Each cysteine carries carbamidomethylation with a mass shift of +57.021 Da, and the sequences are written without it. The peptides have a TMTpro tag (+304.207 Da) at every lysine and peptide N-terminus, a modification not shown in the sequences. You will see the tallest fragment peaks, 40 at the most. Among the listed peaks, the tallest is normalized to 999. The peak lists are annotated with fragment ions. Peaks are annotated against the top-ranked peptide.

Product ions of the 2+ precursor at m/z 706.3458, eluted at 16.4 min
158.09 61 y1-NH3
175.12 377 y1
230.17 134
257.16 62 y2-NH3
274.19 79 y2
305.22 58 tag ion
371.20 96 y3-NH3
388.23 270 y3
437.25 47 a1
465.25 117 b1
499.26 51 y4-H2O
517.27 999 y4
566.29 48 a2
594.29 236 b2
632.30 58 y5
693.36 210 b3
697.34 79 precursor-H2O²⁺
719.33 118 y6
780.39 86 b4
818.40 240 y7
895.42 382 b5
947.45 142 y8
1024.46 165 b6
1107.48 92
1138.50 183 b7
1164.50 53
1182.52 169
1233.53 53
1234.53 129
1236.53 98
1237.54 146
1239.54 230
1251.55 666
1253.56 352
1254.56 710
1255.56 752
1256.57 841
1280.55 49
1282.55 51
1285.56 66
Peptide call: CEVSDENVR
Reliability: secure, 99%
Other contenders: none in contention
PTMs: only the fixed ones
Elemental formula: C50[13C]7H95N15[15N]2O22S
Mass error: +2.6 ppm
Bond coverage: 8 of 8
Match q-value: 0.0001
Species: Mus musculus
Order not shown by the fragments: none

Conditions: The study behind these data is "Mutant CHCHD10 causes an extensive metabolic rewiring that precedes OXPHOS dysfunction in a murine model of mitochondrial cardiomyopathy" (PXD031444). In terms of species, the sample is from Mus musculus. The sample: material: heart. Peptides were produced with trypsin as the protease. Data were collected with HCD fragmentation on Orbitrap Fusion Lumos.